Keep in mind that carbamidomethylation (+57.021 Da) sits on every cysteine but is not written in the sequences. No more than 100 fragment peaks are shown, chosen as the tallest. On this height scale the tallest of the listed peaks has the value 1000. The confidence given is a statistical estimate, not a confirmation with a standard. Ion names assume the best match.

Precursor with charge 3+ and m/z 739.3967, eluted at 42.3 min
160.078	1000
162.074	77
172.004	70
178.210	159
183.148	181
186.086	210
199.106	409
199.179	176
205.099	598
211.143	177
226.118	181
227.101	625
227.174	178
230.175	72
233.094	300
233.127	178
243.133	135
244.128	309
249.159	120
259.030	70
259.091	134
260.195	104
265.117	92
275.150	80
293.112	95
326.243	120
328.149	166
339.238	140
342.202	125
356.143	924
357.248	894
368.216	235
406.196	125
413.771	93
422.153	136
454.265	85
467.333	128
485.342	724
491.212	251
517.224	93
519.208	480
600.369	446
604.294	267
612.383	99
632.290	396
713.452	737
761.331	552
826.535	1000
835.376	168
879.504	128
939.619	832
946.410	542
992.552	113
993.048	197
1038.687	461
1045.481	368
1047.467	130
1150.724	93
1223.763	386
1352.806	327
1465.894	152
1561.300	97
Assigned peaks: 260.195: y2; 357.248: y3; 485.342: y4; 600.369: y5; 713.452: y6; 826.535: y7; 413.771: y7++; 939.619: y8; 1038.687: y9; 1223.763: y11; 612.383: y11++; 1352.806: y12; 1465.894: y13; 879.504: y15++; 992.552: y17++; 233.094: b2; 339.238: y3-H2O; 467.333: y4-H2O; 205.099: a2; 183.148: PL-CO internal; 186.086: GQ internal; 199.106: TP internal; 199.179: LL-CO internal; 211.143: PL internal; 227.101: PE internal; 227.174: LL internal; 243.133: LE internal; 244.128: DK internal; 259.091: EE internal; 265.117: EY-CO internal; 293.112: EY internal; 326.243: VLL internal; 328.149: TPE internal; 342.202: LID internal; 356.143: PEE internal; 406.196: EYL internal; 422.153: EEY internal; 454.265: IDKP internal; 519.208: PEEY internal; 632.290: PEEYL internal; 761.331: PEEYLE internal; 993.048: y17++ isotope
Call: MTPEEYLEGQVLLIDKPLK (0.99)
Modifications: none | Calculated monoisotopic mass: 2215.1810 Da | Intensity explained: 76% | Cleavages seen: 13 of 18 | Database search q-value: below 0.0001 | Neutral mass: 2215.168 Da

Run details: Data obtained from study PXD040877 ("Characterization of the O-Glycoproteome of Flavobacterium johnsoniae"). Species sampled: Flavobacterium johnsoniae UW101. Recorded for this sample: strain: UW101; material: soluble fraction; extract: SDS-PAGE gel bands, trypsin digest. Proteins were proteolysed with trypsin. Recorded on Orbitrap Fusion Lumos.